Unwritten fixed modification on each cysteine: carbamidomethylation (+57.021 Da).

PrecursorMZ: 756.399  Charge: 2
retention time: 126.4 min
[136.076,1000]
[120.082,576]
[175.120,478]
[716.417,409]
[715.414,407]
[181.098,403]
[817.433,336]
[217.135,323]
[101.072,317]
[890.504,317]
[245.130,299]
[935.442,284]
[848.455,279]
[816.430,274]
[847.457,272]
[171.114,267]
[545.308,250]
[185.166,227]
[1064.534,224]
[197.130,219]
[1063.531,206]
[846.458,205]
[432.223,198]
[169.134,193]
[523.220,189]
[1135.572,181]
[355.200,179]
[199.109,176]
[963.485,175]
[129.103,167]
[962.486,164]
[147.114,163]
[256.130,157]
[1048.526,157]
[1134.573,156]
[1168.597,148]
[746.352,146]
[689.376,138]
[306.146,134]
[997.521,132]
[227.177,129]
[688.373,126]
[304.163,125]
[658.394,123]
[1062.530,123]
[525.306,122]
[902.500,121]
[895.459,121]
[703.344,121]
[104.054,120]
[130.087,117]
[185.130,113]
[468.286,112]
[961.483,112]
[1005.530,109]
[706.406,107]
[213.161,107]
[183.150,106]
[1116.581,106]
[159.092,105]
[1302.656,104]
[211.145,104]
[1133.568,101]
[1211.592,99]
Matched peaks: 147.114 (y1 +K) | 890.504 (y8) | 1005.530 (y9 +D) | 1168.597 (y10 +Y) | 197.130 (b2 +VP) | 129.103 (y1-H2O) | 130.087 (y1-NH3) | 935.442 (b8-H2O) | 169.134 (a2) | 523.220 (int PFYD) | 120.082 (F immonium) | 136.076 (Y immonium)
Interpretation: VPFYDPSFEALVK, probability 99%
Chemical formula: C74H106N14O20
Theoretical neutral mass: 1510.7708 Da
Matched intensity: 26%
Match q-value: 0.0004
From protein: Regulator of cytoskeleton and endocytosis RVS161 (RVS161, Q5AFE4)
Protein positions: 198-210
Taxon: Candida albicans
Residues whose order the peaks leave open: V1-P2, P6-V12

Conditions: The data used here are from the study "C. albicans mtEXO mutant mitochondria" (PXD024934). The material is from Candida albicans. Conditions of this sample: material: isolated mitochondria; extract: FASP trypsin digest. Proteins were proteolysed with trypsin. Instrument: LTQ Orbitrap Elite, HCD.